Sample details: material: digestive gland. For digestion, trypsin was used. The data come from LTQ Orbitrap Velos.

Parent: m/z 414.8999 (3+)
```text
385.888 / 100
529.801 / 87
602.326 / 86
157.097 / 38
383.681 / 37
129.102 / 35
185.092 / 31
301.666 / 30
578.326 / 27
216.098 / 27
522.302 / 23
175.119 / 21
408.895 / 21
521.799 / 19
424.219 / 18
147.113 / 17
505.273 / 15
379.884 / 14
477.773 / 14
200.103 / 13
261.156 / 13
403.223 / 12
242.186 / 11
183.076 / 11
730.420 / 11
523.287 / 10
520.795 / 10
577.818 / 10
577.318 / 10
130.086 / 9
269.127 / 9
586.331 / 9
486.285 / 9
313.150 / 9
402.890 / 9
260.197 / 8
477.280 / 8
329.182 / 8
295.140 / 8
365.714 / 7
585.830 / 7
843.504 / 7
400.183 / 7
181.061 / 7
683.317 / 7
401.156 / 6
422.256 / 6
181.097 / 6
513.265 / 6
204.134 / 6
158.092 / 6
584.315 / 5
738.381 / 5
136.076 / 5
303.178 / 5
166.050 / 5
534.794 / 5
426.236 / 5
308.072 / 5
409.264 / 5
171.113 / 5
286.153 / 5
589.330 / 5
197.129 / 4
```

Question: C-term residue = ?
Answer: Arginine [R].

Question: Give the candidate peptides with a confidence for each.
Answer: SPSQLKPTTQR
Chance of being right: 99%

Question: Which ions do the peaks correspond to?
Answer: 157.10 [a2], 158.09 [y1-17], 175.12 [y1], 185.09 [b2], 216.10 [int(SQ)], 242.19 [int(LK)], 286.15 [y2-17], 295.14 [int(PSQ-18)], 301.67 [y5(2+)], 303.18 [y2], 313.15 [int(PSQ)], 329.18 [int(SQL)], 365.71 [y6(2+)], 385.89 [y10(3+)], 400.18 [b4], 408.90 [parent-18(3+)], 422.26 [y7(2+)], 426.24 [int(PSQL)], 477.28 [y8-18(2+)], 477.77 [y8-17(2+)], 486.29 [y8(2+)], 505.27 [y4], 513.27 [b5], 520.80 [y9-18(2+)], 529.80 [y9(2+)], 578.33 [y10(2+)], 584.32 [y5-18], 602.33 [y5], 730.42 [y6], 843.50 [y7]